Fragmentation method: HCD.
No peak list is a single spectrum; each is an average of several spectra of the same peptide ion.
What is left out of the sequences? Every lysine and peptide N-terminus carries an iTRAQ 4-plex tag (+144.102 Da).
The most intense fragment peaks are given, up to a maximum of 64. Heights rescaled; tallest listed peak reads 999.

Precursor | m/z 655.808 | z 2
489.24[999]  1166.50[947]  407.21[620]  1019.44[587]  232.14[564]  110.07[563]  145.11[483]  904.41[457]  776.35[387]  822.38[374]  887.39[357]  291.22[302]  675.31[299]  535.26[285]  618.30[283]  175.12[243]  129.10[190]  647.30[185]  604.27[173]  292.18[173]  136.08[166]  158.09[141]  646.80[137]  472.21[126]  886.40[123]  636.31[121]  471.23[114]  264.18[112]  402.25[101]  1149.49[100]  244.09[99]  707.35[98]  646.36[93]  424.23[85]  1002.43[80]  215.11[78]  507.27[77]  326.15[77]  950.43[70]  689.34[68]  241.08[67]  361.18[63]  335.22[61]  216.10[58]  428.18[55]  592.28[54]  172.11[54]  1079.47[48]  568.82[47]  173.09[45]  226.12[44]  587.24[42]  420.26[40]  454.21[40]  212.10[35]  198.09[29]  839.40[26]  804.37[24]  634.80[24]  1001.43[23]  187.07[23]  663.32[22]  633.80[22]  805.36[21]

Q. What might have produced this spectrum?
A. FDQTADQEGR (99%)

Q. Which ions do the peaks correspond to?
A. 145.11 is whole tag | 158.09 is y1-NH3 | 173.09 is internal-TA | 175.12 is y1 | 187.07 is internal-AD | 215.11 is y2-NH3 | 216.10 is internal-DQ-CO | 232.14 is y2 | 244.09 is internal-DQ | 264.18 is a1 | 292.18 is b1 | 361.18 is y3 | 407.21 is b2 | 471.23 is y4-H2O | 472.21 is y4-NH3 | 489.24 is y4 | 507.27 is a3 | 535.26 is b3 | 587.24 is y5-NH3 | 604.27 is y5 | 618.30 is b4-H2O | 636.31 is b4 | 646.80 is precursor-H2O²⁺ | 647.30 is precursor-NH3²⁺ | 675.31 is y6 | 689.34 is b5-H2O | 707.35 is b5 | 776.35 is y7 | 804.37 is b6-H2O | 805.36 is b6-NH3 | 822.38 is b6 | 886.40 is y8-H2O | 887.39 is y8-NH3 | 904.41 is y8 | 950.43 is b7 | 1001.43 is y9-H2O | 1019.44 is y9 | 1079.47 is b8

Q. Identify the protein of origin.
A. Casein kinase I (CK1, Q8IHZ9), residues 310 to 319.

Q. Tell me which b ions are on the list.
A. b1, b2, b3, b4, b5, b6, b7 and b8.

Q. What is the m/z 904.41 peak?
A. The peak at m/z 904.41 belongs to y8, i.e. the last 8 residues (QTADQEGR), charge 1+.

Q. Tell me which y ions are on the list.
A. y1, y2, y3, y4, y5, y6, y7, y8 and y9.